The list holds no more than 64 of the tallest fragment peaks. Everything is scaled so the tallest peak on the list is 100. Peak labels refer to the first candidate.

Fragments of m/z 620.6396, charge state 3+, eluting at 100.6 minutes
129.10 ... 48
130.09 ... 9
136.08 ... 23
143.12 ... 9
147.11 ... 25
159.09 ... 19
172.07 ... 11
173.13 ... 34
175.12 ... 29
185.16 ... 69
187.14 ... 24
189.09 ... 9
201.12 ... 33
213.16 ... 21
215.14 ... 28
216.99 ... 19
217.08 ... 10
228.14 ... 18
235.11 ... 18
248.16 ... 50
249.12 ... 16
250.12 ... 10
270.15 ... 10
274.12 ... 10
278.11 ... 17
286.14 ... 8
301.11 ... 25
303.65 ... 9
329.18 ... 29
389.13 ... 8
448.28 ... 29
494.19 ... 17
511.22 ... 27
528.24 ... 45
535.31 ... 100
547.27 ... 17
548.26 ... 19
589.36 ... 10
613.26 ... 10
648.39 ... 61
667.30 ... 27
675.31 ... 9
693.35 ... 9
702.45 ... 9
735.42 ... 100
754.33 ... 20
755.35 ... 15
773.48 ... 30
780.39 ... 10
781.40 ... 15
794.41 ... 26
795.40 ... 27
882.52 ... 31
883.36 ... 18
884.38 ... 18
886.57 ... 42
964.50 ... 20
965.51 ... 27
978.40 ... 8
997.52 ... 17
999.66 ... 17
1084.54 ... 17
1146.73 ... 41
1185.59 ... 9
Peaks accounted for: 129.10 y1-H2O, 130.09 y1-NH3, 147.11 y1, 172.07 b2, 248.16 y2, 301.11 b3, 448.28 y4, 511.22 b5-NH3, 528.24 b5, 535.31 y5, 648.39 y6, 675.31 b6, 735.42 y7, 780.39 y14++, 978.40 b9, 997.52 y9, 1084.54 y10, 1185.59 y11
Candidate: NGENLFTSDFSISSITK, 99%
Modifications: none
Formula: C81H126N20O30
Monoisotopic mass: 1858.8949 Da
Intensity explained: 39%
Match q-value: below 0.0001
Protein: Signal peptidase I (lepB, Q8DTX9)
Position in protein: 113-129
Protein's organism: Streptococcus mutans

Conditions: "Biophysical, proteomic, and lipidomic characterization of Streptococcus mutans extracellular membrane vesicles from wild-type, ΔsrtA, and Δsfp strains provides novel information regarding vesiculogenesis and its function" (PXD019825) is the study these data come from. The sample analysed here came from Streptococcus mutans serotype C. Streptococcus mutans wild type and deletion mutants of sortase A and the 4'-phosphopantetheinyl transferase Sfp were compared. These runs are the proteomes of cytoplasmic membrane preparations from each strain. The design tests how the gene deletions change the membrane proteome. enzyme=trypsin. Acquired on Q Exactive HF.